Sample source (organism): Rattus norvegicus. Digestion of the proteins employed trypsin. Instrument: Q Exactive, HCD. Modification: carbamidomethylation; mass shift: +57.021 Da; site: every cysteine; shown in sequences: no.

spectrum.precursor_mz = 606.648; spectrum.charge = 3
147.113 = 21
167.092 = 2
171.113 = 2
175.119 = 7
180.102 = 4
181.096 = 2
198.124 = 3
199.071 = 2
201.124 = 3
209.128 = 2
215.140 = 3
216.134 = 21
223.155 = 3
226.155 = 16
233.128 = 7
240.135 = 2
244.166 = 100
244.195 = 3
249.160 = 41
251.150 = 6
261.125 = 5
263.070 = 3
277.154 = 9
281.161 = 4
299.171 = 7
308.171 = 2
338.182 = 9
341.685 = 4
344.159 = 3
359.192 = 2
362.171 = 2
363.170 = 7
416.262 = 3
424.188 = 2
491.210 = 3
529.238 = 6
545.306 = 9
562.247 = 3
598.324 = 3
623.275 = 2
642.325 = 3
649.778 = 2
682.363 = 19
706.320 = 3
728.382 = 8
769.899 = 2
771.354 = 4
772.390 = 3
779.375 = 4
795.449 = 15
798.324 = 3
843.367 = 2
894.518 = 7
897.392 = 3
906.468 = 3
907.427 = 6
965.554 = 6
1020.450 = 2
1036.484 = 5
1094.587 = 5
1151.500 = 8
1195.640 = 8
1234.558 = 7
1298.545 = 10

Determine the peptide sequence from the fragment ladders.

Neutral precursor mass: 1816.922 Da, from m/z 606.648 at charge 3+.

From a start of water plus a proton (19.018), the y ions read from the C-terminal end:
y1 175.119: +156.101 = R
y3 416.262: +241.143 = tentatively L/I + Q, order unknown
y4 545.306: +129.044 = E
y5 682.363: +137.057 = H
y6 795.449: +113.086 = L/I
y7 894.518: +99.069 = V
y8 965.554: +71.036 = A
y9 1094.587: +129.033 = E
y10 1195.640: +101.053 = T
Interval from the last y ion to the full peptide (MH+): 622.29 = an open gap

Series: b; read from: N-terminus; start: a proton (1.007):
b2 216.134: +215.127 = tentatively K + S, order unknown
b3 363.170: +147.036 = M(+15.99)

Between the cleavages of b 363.170 and y 1195.640, by the precursor mass: 260.13 = tentatively L/I + M(+15.99), or P + Y, order unknown

The steps fix <215.127>M(ox)<260.13>TEAVLHE<241.143>R, where a mass stands for residues that they leave open. L = Leu or Ile.

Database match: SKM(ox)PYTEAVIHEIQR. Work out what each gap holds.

215.127 Da is SK, whose residues add up to 215.127.
260.13 Da is PY, whose residues add up to 260.116.
241.143 Da is IQ, whose residues add up to 241.143.
Total: 1816.914 Da calculated, 1816.922 Da from the precursor.

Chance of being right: 0.99
Explained peaks:
- 175.119: y1
- 198.124: b2-18
- 216.134: b2
- 299.171: b3-64
- 341.685: y5^2
- 344.159: int PYT-18
- 362.171: int PYT
- 363.170: b3
- 416.262: y3
- 491.210: int PYTE
- 545.306: y4
- 562.247: int PYTEA
- 598.324: y10^2
- 682.363: y5
- 706.320: b6-18
- 728.382: y12^2
- 795.449: y6
- 894.518: y7
- 965.554: y8
- 1094.587: y9
- 1195.640: y10